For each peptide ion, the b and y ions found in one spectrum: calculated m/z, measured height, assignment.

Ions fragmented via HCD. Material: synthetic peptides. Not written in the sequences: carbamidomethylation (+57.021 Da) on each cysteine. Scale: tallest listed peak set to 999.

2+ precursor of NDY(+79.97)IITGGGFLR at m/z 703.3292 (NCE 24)
(175.119, 70) y1; (230.077, 140) b2; (288.203, 60) y2; (435.271, 20) y3; (473.107, 519) b3
(492.293, 50) y4; (549.314, 120) y5; (586.191, 629) b4; (588.794, 20) y10²⁺; (606.336, 579) y6
(646.308, 60) y11²⁺; (699.275, 240) b5; (707.383, 999) y7; (800.323, 110) b6; (820.468, 679) y8
(857.344, 20) b7; (914.366, 10) b8; (933.552, 340) y9; (971.387, 20) b9; (1118.455, 10) b10
(1176.581, 200) y10; (1231.539, 20) b11

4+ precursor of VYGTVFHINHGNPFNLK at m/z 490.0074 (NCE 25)
(147.113, 20) y1; (260.197, 10) y2; (263.139, 80) b2; (309.684, 30) y5²⁺; (430.895, 10) y11³⁺
(463.746, 20) y8²⁺; (479.918, 30) y12³⁺; (512.940, 60) y13³⁺; (520.767, 30) y9²⁺; (546.623, 60) y14³⁺
(565.630, 999) y15³⁺; (577.309, 50) y10²⁺; (618.361, 110) y5; (619.985, 659) y16³⁺; (645.839, 130) y11²⁺
(718.857, 20) b13²⁺; (719.373, 200) y12²⁺; (732.404, 30) y6; (768.907, 100) y13²⁺; (789.425, 50) y7
(819.431, 50) y14²⁺; (847.942, 80) y15²⁺

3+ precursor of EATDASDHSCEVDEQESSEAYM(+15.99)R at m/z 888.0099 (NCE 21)
(322.154, 160) y2; (485.218, 569) y3; (556.255, 440) y4; (558.735, 170) y9²⁺; (602.215, 200) b11²⁺
(680.770, 200) y11²⁺; (685.297, 440) y5; (709.262, 330) b13²⁺; (772.329, 579) y6; (773.784, 310) b14²⁺
(837.813, 310) b15²⁺; (859.361, 949) y7; (902.334, 839) b16²⁺; (945.850, 410) b17²⁺; (988.404, 999) y8
(1089.406, 210) b20²⁺; (1116.463, 300) y9; (1231.471, 200) y21²⁺; (1302.490, 230) b12; (1360.532, 330) y11
(1546.560, 220) b14

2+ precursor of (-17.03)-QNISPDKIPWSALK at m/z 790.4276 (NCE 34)
(147.113, 260) y1; (226.082, 60) b2; (260.197, 220) y2; (331.234, 110) y3; (339.166, 220) b3
(418.266, 180) y4; (426.198, 300) b4; (471.792, 10) y8²⁺; (488.759, 20) b9²⁺; (529.306, 10) y9²⁺
(577.832, 190) y10²⁺; (604.345, 60) y5; (621.348, 150) y11²⁺; (625.314, 10) b11²⁺; (638.278, 30) b6
(701.398, 999) y6; (766.373, 30) b7; (814.482, 160) y7; (879.457, 420) b8; (942.577, 110) y8
(976.510, 20) b9; (1057.604, 70) y9; (1154.657, 360) y10; (1162.589, 20) b10; (1241.689, 70) y11
(1249.621, 10) b11; (1320.658, 50) b12

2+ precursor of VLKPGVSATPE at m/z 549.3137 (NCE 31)
(148.060, 20) y1; (213.160, 40) b2; (245.113, 999) y2; (346.161, 40) y3; (594.397, 20) b6
(752.466, 30) b8; (757.373, 60) y8; (853.514, 190) b9; (885.468, 50) y9

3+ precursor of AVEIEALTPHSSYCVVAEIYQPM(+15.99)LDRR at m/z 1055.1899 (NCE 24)
(171.113, 182) b2; (175.119, 91) y1; (300.155, 409) b3; (331.220, 227) y2; (402.213, 45) y6²⁺
(413.239, 159) b4; (542.282, 182) b5; (547.774, 45) y8²⁺; (613.319, 386) b6; (726.403, 272) b7
(827.451, 318) b8; (1008.487, 45) y16²⁺; (1052.004, 68) y17²⁺; (1061.563, 45) b10; (1120.533, 45) y18²⁺
(1169.059, 999) y19²⁺; (1219.583, 295) y20²⁺; (1276.125, 136) y21²⁺; (1303.119, 45) b23²⁺; (1311.644, 136) y22²⁺
(1376.165, 91) y23²⁺

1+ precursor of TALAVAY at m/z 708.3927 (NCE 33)
(173.092, 350) b2; (182.081, 90) y1; (253.118, 150) y2; (286.176, 999) b3; (352.187, 20) y3
(357.213, 989) b4; (456.282, 200) b5; (527.319, 40) b6

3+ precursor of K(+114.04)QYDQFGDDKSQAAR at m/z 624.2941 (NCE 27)
(175.119, 40) y1; (246.156, 20) y2; (317.193, 30) y3; (330.693, 90) y6²⁺; (371.204, 110) b2
(388.206, 180) y7²⁺; (445.252, 40) y4; (445.720, 20) y8²⁺; (474.231, 80) y9²⁺; (532.284, 220) y5
(534.267, 50) b3; (547.765, 100) y10²⁺; (611.794, 140) y11²⁺; (649.294, 70) b4; (660.379, 50) y6
(669.308, 200) y12²⁺; (670.299, 30) b10²⁺; (750.839, 999) y13²⁺; (775.406, 50) y7; (777.353, 100) b5
(777.845, 20) b12²⁺; (814.869, 160) y14²⁺; (848.882, 20) b14²⁺; (890.433, 60) y8; (924.421, 50) b6
(947.454, 100) y9; (1094.522, 30) y10; (1096.469, 60) b8; (1211.496, 50) b9

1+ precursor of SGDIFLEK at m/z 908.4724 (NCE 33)
(145.061, 40) b2; (147.113, 220) y1; (260.088, 999) b3; (276.155, 340) y2; (373.172, 749) b4
(389.239, 559) y3; (520.240, 799) b5; (536.308, 649) y4; (633.324, 190) b6; (649.392, 250) y5
(762.367, 70) b7

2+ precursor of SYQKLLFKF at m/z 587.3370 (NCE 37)
(166.086, 391) y1; (251.103, 521) b2; (294.181, 999) y2; (379.161, 391) b3; (441.250, 304) y3
(507.256, 174) b4; (554.334, 174) y4; (620.340, 652) b5; (667.418, 174) y5; (733.424, 261) b6
(795.513, 217) y6; (880.493, 87) b7; (923.571, 87) y7

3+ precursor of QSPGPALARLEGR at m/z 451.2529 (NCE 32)
(175.119, 20) y1; (216.098, 40) b2; (232.140, 90) y2; (351.206, 20) y6²⁺; (407.748, 40) y7²⁺
(443.267, 60) y8²⁺; (474.267, 20) y4; (491.793, 270) y9²⁺; (520.304, 480) y10²⁺; (560.809, 30) b11²⁺
(568.830, 999) y11²⁺; (612.346, 70) y12²⁺

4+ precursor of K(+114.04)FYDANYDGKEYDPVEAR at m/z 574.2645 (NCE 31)
(175.119, 120) y1; (246.156, 260) y2; (286.164, 490) y5²⁺; (343.677, 30) y6²⁺; (375.199, 769) y3
(390.214, 140) b2; (427.196, 30) b6²⁺; (474.267, 240) y4; (553.277, 150) b3; (553.777, 60) y9²⁺
(571.320, 999) y5; (575.246, 60) b13³⁺; (582.288, 160) y10²⁺; (639.802, 320) y11²⁺; (668.304, 230) b4
(686.347, 120) y6; (721.333, 270) y12²⁺; (723.320, 40) b11²⁺; (739.341, 260) b5; (778.355, 70) y13²⁺
(804.852, 50) b12²⁺; (849.410, 170) y7; (853.384, 240) b6; (862.365, 210) b13²⁺; (978.453, 170) y8